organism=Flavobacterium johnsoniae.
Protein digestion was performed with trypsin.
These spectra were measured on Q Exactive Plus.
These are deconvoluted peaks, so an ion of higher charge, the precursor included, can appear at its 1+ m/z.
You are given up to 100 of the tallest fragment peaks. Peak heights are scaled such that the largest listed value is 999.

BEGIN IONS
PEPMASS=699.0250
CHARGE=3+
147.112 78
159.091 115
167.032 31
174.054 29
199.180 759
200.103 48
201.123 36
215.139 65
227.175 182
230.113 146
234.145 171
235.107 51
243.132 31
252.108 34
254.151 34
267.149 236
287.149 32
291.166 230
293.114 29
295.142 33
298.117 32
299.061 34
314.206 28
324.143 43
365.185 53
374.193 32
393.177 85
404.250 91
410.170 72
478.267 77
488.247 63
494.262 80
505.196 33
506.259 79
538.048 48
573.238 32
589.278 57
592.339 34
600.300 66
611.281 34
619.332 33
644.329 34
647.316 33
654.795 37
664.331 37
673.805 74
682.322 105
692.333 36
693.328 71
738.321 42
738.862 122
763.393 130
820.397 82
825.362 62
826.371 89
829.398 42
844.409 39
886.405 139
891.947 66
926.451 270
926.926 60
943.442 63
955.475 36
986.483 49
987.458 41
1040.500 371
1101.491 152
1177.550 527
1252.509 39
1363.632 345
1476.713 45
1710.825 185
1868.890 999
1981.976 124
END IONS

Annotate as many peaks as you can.
m/z 147.112: y1
m/z 234.145: y2
m/z 291.166: y3
m/z 404.250: y4
m/z 763.393: y8
m/z 926.451: y9
m/z 1040.500: y10
m/z 1177.550: y11
m/z 589.278: y11^2
m/z 1363.632: y12
m/z 682.322: y12^2
m/z 1476.713: y13
m/z 738.862: y13^2
m/z 820.397: y14^2
m/z 1710.825: y15
m/z 1868.890: y17
m/z 1981.976: y18
m/z 227.175: b2
m/z 314.206: b3
m/z 673.805: y12-NH3^2
m/z 199.180: a2
m/z 201.123: int LS
m/z 215.139: int TI
m/z 230.113: int SAA
m/z 235.107: int AY
m/z 252.108: int HN
m/z 324.143: int WH
m/z 393.177: int SAAY
m/z 159.091: immonium W

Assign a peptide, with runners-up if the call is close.
ILSAAYLWHNYGNSTIGSK
Assignment confidence: secure, 99%
Also possible: none

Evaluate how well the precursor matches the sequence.
From the calculated m/z, 699.0251, an error of -0.1 ppm follows.